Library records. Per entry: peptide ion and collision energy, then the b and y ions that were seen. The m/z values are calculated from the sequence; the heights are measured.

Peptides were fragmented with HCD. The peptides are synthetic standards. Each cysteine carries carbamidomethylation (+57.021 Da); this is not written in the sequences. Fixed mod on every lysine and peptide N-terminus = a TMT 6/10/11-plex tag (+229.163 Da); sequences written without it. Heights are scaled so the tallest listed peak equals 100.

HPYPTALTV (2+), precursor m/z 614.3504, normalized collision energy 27
118.0863	2	y1
219.1339	39	y2
332.2180	4	y3
362.7026	2	b4(2+)
367.2291	20	b1
403.2551	1	y4
413.2265	18	b5(2+)
448.7450	100	b6(2+)
505.2870	57	b7(2+)
555.8109	34	b8(2+)
601.3555	11	y6
627.3452	53	b3
825.4457	6	b5
861.4716	2	y8
896.4828	21	b6
1009.5668	21	b7

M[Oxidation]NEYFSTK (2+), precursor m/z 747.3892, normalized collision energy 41
356.2156	11	y4(2+)
376.2757	89	y1
377.2056	12	b1
477.3234	59	y2
491.2485	4	b2
502.2685	3	y6(2+)
564.3555	100	y3
620.2911	9	b3
711.4238	71	y4
874.4872	53	y5
1003.5298	16	y6
1117.5728	31	y7

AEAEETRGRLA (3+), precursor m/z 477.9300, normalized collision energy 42
203.1390	10	y2
286.6850	2	y5(2+)
301.2073	39	b1
337.2088	56	y6(2+)
359.2401	5	y3
401.7301	8	y7(2+)
416.2616	37	y4
430.2499	100	b2
466.2514	7	y8(2+)
501.2870	77	b3
501.7700	12	y9(2+)
508.7641	4	b7(2+)
537.2749	9	b8(2+)
566.2913	8	y10(2+)
630.3297	53	b4
759.3722	20	b5
860.4199	3	b6